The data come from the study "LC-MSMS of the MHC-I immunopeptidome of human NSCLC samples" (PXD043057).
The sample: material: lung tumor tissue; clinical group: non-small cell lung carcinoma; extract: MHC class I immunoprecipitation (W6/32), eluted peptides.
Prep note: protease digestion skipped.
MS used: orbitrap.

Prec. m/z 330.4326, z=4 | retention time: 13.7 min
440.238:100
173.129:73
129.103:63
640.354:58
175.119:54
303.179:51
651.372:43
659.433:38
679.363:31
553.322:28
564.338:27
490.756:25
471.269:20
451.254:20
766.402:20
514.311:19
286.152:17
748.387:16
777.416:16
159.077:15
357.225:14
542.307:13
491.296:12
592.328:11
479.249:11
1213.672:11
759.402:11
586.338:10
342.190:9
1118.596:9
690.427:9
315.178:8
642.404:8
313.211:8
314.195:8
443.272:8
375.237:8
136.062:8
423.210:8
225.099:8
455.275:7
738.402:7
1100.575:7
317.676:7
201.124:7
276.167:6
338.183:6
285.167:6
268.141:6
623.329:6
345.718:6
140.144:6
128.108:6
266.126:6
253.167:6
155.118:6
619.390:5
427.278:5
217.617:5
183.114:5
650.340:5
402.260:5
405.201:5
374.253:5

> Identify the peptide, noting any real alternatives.
SIRNAHSIHQR, probability 0.99

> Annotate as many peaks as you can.
- 175.119: y1+
- 303.179: y2+
- 440.238: y3+
- 553.322: y4+
- 640.354: y5+
- 777.416: y6+
- 1118.596: y9+
- 201.124: b2+
- 357.225: b3+
- 471.269: b4+
- 542.307: b5+
- 679.363: b6+
- 766.402: b7+
- 285.167: y2-H2O+
- 286.152: y2-NH3+
- 423.210: y3-NH3+
- 623.329: y5-NH3+
- 759.402: y6-H2O+
- 1213.672: y10-H2O+
- 183.114: b2-H2O+
- 748.387: b7-H2O+
- 173.129: a2+
- 443.272: a4+
- 514.311: a5+
- 651.372: a6+
- 738.402: a7+
- 225.099: int HS
- 266.126: int HQ
- 338.183: int HSI
- 342.190: int RNA
- 455.275: int IRNA
- 479.249: int RNAH

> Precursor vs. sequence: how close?
The calculated m/z is 330.4326, so the error is -0.1 ppm.

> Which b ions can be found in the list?
b2, b3, b4, b5, b6 and b7.

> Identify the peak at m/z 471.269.
What appears at m/z 471.269 is b4+, namely the first 4 residues (SIRN), charge 1+.